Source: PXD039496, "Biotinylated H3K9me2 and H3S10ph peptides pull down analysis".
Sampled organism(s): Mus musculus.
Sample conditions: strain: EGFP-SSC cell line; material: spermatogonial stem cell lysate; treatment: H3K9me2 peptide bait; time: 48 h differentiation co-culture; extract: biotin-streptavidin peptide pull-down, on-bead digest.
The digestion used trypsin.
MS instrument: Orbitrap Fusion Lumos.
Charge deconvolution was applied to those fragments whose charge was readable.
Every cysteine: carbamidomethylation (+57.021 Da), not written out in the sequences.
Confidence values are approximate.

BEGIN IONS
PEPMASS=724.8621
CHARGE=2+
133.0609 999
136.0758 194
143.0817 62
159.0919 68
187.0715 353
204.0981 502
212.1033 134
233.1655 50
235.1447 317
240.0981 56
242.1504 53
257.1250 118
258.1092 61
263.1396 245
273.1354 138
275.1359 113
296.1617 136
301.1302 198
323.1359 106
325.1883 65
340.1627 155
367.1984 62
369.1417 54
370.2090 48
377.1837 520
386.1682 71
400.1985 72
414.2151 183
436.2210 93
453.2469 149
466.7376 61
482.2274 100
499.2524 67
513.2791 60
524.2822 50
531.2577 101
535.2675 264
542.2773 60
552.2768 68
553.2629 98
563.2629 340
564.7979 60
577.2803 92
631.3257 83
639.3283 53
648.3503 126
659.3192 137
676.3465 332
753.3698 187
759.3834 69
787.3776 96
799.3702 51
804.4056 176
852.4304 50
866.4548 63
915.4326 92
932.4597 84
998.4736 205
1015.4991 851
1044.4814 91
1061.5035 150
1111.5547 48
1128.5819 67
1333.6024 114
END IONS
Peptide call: YVNWIQQT(+27.99)IAAN (good, 90%)
Formula: C66H97N17O20; Calculated monoisotopic mass: 1447.7096 Da; Precursor mass error: +0.0 ppm; Share of listed intensity explained: 64%; Order not shown by the fragments: Y1-V2
Fragment annotation: y1+ 133.0609; y2+ 204.0981; y3+ 275.1359; b2+ 263.1396; b3+ 377.1837; b4+ 563.2629; b5+ 676.3465; b6+ 804.4056; b7+ 932.4597; b8+ 1061.5035; y2-NH3+ 187.0715; y3-H2O+ 257.1250; y3-NH3+ 258.1092; y4-H2O+ 370.2090; y5-H2O+ 499.2524; b5-NH3+ 659.3192; b6-NH3+ 787.3776; b7-NH3+ 915.4326; b8-NH3+ 1044.4814; a2+ 235.1447; a4+ 535.2675; a5+ 648.3503; internal AA 143.0817; internal IQ 242.1504; internal NW-CO 273.1354; internal NW 301.1302; internal QQT(+27.99) 386.1682; internal VNW 400.1985; internal NWI 414.2151; internal VNWI 513.2791; internal NWIQ 542.2773; imm(Y) 136.0758; imm(W) 159.0919